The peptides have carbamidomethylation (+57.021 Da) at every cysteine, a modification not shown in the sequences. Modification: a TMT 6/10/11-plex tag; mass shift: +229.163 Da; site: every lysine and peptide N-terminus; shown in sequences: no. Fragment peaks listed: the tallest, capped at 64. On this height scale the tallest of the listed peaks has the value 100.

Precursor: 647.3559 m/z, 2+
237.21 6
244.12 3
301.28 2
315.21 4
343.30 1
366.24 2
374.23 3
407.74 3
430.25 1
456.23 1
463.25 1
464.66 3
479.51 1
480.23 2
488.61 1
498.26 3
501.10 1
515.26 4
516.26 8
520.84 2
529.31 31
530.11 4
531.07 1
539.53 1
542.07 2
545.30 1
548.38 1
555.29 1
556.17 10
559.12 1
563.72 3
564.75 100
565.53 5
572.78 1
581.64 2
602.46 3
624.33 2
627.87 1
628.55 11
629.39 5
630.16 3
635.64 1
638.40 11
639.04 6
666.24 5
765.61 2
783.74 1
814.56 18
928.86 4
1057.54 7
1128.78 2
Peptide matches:
#1 LTALWNEAF, probability 99%
Mods: only the fixed ones
Elemental formula: C59[13C]4H93N12[15N]O16
Precursor error: +0.4 ppm
Share of listed intensity explained: 25%
Bond coverage: 5 of 8
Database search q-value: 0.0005
From protein: F-box domain-containing protein (PAPYR_3798, A0ABQ8ULK2)
Residues: 354-362
Precursor neutral mass: 1292.697 Da
Labelled peaks: 237.21 (y2), 315.21 (a1), 480.23 (y4), 515.26 (b3), 628.55 (b4), 629.39 (b4 iso1), 638.40 (precursor-H2O(2+)), 666.24 (y5), 814.56 (b5), 1057.54 (b7), 1128.78 (b8)

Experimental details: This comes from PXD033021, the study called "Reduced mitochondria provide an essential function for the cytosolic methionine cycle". Organism: Paratrimastix pyriformis. Sample details: material: cells; tmt channels: differential centrifugation subcellular fractions (LOPIT). The digesting enzyme was trypsin. Note that the data were acquired on Orbitrap Fusion with CID fragmentation. The fragment scans are low resolution (about ±0.5 m/z).